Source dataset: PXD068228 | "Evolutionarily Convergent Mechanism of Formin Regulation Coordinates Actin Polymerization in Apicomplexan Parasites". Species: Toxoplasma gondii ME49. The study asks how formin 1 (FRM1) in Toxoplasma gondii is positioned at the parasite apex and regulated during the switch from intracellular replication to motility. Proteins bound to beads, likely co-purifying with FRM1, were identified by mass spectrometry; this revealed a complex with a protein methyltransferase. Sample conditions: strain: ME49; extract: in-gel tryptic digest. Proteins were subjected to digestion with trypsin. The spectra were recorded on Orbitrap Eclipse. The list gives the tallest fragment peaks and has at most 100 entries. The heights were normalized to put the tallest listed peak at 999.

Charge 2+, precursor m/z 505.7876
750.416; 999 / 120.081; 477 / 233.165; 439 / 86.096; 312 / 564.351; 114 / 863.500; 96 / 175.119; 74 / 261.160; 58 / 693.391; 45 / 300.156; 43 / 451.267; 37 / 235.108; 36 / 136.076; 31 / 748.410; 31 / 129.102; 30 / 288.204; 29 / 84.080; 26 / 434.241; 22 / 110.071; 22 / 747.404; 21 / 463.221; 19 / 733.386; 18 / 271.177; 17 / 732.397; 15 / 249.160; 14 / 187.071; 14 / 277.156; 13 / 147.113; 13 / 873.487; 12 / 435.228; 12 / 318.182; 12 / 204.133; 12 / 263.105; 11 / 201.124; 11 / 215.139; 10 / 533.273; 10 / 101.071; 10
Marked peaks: {"175.119": "y1 +R", "288.204": "y2 +L", "451.267": "y3 +Y", "564.351": "y4 +L", "693.391": "y5 +E", "750.416": "y6 +G", "863.500": "y7 +I", "261.160": "b2 +FI", "318.182": "b3 +G", "271.177": "y2-NH3", "434.241": "y3-NH3", "733.386": "y6-NH3", "233.165": "a2", "187.071": "int. GE", "249.160": "int. LY-CO", "277.156": "int. LY", "300.156": "int. IGE", "463.221": "int. GELY", "86.096": "imm. L/I", "120.081": "imm. F", "136.076": "imm. Y"}
Top candidate: FIGELYLR, 0.99
Mods: none
Theoretical neutral mass: 1009.5597 Da
Precursor mass error: +1.0 ppm
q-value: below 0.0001
Protein's organism: Toxoplasma gondii
Neutral mass: 1009.561 Da